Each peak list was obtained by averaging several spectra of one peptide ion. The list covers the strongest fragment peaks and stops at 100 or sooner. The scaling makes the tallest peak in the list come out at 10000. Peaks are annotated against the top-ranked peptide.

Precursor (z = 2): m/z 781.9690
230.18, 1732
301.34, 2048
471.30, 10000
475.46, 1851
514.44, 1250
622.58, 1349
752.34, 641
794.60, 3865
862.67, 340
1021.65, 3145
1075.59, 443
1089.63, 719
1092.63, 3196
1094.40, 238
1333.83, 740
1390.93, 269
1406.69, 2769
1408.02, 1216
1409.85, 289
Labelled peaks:
| m/z | ion |
|---|---|
| 475.46 | y2 |
| 622.58 | y3 |
| 794.60 | y5 |
| 1021.65 | y7 |
| 1092.63 | y8 |
| 301.34 | b1 |
| 471.30 | b3 |
| 1075.59 | y8-NH3 |
| 514.44 | a4 |
Ranked matches:
* [TMT6plex]-AGIALNGN[Deamidated]FVK[TMT6plex], 70%
* [TMT6plex]-AGIALN[Deamidated]GNFVK[TMT6plex], 30%
Organism: Zea mays

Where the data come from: Biological source: Zea mays. Method used for fragmentation: CID. Fragment m/z values are accurate only to about 0.5.